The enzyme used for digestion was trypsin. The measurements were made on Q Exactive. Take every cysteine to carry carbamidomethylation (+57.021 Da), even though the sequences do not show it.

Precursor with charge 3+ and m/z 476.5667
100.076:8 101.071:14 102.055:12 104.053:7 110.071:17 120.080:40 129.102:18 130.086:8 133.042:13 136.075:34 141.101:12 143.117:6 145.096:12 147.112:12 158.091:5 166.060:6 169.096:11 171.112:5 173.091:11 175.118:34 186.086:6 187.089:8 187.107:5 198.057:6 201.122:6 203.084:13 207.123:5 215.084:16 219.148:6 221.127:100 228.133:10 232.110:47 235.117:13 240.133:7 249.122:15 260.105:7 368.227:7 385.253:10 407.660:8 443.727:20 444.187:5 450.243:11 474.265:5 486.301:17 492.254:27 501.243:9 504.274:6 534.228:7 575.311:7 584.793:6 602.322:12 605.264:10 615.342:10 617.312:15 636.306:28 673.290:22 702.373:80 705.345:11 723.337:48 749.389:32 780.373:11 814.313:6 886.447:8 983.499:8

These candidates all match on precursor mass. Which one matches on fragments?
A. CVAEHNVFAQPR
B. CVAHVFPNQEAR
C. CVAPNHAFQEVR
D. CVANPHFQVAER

D, CVANPHFQVAER. b and y ions that find a matching peak: 3 for A, 4 for B, 6 for C and 10 for D.

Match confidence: 99%
Peak labels: 101.071: imm. Q, 102.055: imm. E, 110.071: imm. H, 120.080: imm. F, 133.042: a1, 158.091: y1-NH3, 175.118: y1, 232.110: a2, 260.105: b2, 443.727: y7++, 474.265: y4, 492.254: y8++, 584.793: y10++, 602.322: y5, 749.389: y6, 886.447: y7, 983.499: y8
Apparently also in the isolation window: TFSETPIR [z=2] - 249.122: b2, 385.253: y3, 486.301: y4, 615.342: y5, 702.373: y6